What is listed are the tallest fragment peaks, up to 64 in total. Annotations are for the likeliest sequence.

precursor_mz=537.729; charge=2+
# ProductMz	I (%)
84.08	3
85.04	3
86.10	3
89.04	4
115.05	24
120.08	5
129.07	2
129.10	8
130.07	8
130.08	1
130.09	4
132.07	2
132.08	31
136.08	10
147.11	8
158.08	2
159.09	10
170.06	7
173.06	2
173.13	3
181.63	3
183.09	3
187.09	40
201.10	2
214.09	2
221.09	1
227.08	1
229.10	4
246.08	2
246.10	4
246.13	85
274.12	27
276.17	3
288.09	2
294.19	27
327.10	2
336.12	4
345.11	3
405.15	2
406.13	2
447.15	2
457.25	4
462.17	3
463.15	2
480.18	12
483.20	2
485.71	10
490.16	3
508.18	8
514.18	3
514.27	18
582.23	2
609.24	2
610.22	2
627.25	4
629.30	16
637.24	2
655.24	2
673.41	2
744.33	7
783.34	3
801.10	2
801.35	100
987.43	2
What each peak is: immonium K-NH3 (84.08); immonium F (120.08); y1-H2O (129.10); y1-NH3 (130.09); immonium Y (136.08); y1 (147.11); immonium W (159.09); int. GD (173.06); int. GY (221.09); a2 (246.13); b2 (274.12); y2-H2O (276.17); int. GDD (288.09); y2 (294.19); int. DGY (336.12); int. GDDG (345.11); y3 (457.25); int. DGYF (483.20); y8-NH3^2 (485.71); y4 (514.27); y5 (629.30); y6 (744.33); y7-H2O (783.34); y7 (801.35); y8 (987.43)
Best candidate: SWGDDGYFK
Estimated probability: 0.99
Modified residues: none
Chemical formula: C50H63N11O16
Explained intensity: 64%
Observed mass: 1073.443 Da
Stretches of unproven order: none

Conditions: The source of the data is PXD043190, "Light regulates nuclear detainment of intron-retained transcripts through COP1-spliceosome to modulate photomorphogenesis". Taxonomy: Arabidopsis thaliana. Conditions of this sample: genotype: DCS2 overexpression (YFP tag); treatment: immunoprecipitation bait DCS2 (YFP tag). The peptides come from proteins digested with trypsin. Fragmentation: HCD; instrument: Orbitrap Fusion.